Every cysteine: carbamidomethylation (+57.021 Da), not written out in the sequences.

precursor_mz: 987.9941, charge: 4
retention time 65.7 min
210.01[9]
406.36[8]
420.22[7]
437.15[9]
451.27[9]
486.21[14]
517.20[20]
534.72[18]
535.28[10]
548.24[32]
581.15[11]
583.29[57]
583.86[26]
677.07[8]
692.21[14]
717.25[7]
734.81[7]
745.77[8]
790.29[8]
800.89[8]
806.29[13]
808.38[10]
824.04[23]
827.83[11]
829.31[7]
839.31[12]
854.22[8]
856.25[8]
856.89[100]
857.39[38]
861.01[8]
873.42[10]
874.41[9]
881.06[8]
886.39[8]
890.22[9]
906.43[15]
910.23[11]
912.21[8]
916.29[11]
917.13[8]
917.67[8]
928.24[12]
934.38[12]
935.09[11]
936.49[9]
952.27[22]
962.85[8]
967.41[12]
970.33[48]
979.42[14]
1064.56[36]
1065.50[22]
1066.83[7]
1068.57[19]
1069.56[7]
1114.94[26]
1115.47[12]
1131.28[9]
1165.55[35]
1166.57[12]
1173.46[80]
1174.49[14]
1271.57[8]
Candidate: not identified
Precursor neutral mass: 3947.947 Da

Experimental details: Sample origin: Homo sapiens. Enzymatic digestion was performed using trypsin. Which instrument and fragmentation? Orbitrap Fusion Lumos and HCD. Fragment m/z values are accurate only to about 0.5.